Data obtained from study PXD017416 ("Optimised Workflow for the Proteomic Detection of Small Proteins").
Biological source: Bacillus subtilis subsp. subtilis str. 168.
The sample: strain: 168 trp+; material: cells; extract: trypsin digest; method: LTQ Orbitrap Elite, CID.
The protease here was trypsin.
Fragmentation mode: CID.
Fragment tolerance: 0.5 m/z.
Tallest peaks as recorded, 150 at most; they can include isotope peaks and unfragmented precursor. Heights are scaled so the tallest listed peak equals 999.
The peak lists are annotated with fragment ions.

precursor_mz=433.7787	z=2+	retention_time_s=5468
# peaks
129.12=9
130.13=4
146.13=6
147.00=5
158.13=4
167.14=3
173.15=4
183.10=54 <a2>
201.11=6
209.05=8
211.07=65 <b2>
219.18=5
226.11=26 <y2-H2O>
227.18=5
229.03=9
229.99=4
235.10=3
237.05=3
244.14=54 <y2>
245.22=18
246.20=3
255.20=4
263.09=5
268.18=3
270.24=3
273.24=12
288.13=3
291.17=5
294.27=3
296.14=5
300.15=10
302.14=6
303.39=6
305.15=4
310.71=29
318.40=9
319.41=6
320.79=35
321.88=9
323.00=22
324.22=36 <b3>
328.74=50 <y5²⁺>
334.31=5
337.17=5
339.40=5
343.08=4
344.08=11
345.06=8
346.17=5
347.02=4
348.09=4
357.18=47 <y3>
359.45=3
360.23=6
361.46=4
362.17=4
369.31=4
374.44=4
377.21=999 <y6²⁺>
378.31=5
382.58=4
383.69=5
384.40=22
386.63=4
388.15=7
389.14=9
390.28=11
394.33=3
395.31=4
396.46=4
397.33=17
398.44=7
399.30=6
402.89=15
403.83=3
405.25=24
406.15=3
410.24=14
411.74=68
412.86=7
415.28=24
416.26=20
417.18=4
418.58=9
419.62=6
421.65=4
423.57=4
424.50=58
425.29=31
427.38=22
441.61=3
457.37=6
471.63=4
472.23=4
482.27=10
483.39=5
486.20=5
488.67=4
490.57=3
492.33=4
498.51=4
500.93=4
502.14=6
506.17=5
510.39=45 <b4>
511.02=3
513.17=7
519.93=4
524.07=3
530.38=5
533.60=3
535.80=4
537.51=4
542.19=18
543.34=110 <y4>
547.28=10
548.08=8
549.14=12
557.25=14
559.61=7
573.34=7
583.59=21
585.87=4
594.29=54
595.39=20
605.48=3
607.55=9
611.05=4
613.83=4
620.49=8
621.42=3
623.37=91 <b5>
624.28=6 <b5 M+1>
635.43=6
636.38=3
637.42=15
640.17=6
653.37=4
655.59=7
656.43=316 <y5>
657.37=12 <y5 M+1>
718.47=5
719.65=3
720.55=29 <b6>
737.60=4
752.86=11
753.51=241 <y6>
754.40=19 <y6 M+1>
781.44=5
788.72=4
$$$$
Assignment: LPLWLPK (confidence 0.85) or LPLWIPK (confidence 0.15)
Modified residues: none
Precursor error: +0.3 ppm
Intensity explained: 66%
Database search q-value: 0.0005
Neutral mass: 865.543 Da
Cleavage: one end was not made by the enzyme
Order not fixed by the main ion series: none